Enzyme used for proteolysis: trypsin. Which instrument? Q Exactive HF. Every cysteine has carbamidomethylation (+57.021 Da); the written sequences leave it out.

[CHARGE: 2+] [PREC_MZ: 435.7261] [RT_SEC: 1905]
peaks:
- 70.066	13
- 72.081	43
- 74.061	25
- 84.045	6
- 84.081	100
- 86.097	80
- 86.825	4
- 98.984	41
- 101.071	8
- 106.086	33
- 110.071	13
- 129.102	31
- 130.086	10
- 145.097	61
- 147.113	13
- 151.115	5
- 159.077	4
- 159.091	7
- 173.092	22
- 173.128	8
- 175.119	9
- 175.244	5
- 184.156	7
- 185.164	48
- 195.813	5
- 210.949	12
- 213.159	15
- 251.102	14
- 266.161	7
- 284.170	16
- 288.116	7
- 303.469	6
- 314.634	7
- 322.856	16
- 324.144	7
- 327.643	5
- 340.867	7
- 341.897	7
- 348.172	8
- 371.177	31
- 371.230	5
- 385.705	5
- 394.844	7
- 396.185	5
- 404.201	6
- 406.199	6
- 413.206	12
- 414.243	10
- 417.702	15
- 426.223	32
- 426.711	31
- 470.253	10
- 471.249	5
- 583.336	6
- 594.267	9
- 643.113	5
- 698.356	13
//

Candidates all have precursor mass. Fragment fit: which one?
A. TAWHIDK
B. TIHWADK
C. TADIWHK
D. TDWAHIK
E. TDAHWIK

Candidate C. For the b and y ions, the match counts are 3 for A, 1 for B, 7 for C, 1 for D and 3 for E.

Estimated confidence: secure, 99%
Peak assignments: y(1) +K at 147.113, y(2) +H at 284.170, y(3) +W at 470.253, y(4) +I at 583.336, y(5) +D at 698.356, b(2) +TA at 173.092, b(3) +D at 288.116, y(1)-H2O at 129.102, y(1)-NH3 at 130.086, y(2)-H2O at 266.161, a(1) at 74.061, a(2) at 145.097, imm(K-NH3) at 84.081, imm(L/I) at 86.097, imm(H) at 110.071, imm(W) at 159.091